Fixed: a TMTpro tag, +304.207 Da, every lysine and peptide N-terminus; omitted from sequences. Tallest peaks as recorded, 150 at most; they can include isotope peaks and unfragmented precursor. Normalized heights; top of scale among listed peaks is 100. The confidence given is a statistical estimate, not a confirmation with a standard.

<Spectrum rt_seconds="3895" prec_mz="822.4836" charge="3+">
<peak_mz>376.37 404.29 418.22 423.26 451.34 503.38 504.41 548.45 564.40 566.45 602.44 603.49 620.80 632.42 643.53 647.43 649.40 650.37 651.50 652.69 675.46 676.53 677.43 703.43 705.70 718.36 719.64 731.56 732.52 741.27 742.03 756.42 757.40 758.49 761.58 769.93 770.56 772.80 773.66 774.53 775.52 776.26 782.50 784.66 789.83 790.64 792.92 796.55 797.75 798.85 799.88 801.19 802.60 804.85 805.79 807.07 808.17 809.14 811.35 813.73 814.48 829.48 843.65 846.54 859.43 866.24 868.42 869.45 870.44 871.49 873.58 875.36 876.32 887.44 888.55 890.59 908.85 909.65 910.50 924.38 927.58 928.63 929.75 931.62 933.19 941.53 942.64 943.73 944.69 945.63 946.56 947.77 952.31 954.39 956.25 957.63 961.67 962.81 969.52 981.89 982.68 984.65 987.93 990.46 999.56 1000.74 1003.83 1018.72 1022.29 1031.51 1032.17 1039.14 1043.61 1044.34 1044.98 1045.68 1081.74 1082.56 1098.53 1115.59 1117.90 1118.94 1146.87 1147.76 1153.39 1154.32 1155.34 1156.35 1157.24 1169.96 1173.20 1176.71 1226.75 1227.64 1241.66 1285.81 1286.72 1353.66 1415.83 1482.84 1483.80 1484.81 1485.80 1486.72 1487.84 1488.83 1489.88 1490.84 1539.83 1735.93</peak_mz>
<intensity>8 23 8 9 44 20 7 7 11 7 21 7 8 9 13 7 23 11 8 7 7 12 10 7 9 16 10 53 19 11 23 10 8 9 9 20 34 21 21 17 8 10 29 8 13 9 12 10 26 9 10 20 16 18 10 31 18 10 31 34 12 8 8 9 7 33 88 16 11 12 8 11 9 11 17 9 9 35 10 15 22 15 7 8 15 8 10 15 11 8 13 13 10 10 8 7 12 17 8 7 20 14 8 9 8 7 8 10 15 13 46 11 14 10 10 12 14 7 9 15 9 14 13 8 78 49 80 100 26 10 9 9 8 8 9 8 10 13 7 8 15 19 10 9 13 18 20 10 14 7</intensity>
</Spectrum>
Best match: VVVEPVGPVGFKPETFR (confident)
Modified residues: only the fixed ones | Elemental formula: C104[13C]14H187N23[15N]4O29 | Matched intensity: 19% | Backbone bonds with an ion: 10 of 16 | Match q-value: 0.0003 | Organism: Homo sapiens | Measured neutral mass: 2464.429 Da
Marked peaks: [(868.42, "y(13)++"), (731.56, "b(4)"), (404.29, "b(1)"), (649.40, "y(5)"), (927.58, "b(6)"), (602.44, "b(3)"), (503.38, "b(2)"), (769.93, "y(11)++"), (732.52, "b(4) 13C"), (1022.29, "b(14)++"), (928.63, "b(6) 13C"), (984.65, "b(7)"), (1081.74, "y(6) or b(8)"), (643.53, "y(8)++"), (1031.51, "y(16)++"), (650.37, "y(5) 13C"), (423.26, "y(3)"), (1285.81, "y(8)"), (376.37, "a(1)"), (957.63, "b(13)++"), (703.43, "a(4)"), (603.49, "b(3) 13C"), (504.41, "b(2) 13C")]

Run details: Material from Homo sapiens was analysed. Recorded for this sample: strain: HEK293T; material: cultured cells; extract: AHA-labelled newly synthesized proteins, streptavidin enrichment. Cleaved with trypsin. Fragmentation by CID; spectra measured on Orbitrap Fusion Lumos. Low-resolution MS/MS; allow 0.5 m/z on fragment masses.